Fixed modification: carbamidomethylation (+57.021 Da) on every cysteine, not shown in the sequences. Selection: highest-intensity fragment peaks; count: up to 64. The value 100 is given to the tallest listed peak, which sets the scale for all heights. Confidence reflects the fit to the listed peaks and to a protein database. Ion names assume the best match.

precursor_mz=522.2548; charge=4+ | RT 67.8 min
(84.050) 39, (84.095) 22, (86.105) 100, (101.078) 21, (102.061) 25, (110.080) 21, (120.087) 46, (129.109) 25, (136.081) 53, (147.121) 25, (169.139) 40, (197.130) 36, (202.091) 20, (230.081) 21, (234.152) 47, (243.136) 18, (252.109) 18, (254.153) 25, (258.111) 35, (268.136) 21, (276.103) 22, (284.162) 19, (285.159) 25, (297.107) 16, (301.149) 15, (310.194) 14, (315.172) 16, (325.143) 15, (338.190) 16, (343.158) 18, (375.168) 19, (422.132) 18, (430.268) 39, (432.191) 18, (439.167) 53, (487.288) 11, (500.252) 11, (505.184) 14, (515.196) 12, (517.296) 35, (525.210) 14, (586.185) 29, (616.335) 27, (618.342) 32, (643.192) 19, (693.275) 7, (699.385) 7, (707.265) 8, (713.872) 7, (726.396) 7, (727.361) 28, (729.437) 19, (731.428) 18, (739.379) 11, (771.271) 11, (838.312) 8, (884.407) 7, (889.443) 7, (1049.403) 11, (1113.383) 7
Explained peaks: 439.167 -> b(3), 234.152 -> y(2), 430.268 -> y(4), 517.296 -> y(5), 618.342 -> y(6), 586.185 -> b(4), 276.103 -> b(2), 375.168 -> b(3)-CH4SO, 284.162 -> internal SPV, 422.132 -> b(3)-NH3, 343.158 -> internal LND, 731.428 -> y(7), 487.288 -> y(9)++, 500.252 -> y(5)-NH3, 771.271 -> b(6), 713.872 -> y(13)-NH3++
ID: M[+15.9949]QYM[+15.9949]GQLNDLEITSPVSK
Match probability: 99%
Mods: oxidation on M1 and oxidation on M4
Molecular formula: C88H144N22O32S2
Monoisotopic mass: 2084.9758 Da
Mass error: +6.8 ppm
Explained intensity: 29%
Neutral mass: 2084.990 Da
Order not fixed by the main ion series: M1-Q2, G5-Q6, L7-D9, L10-E11, P15-V16, S17-K18

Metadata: Digest: trypsin.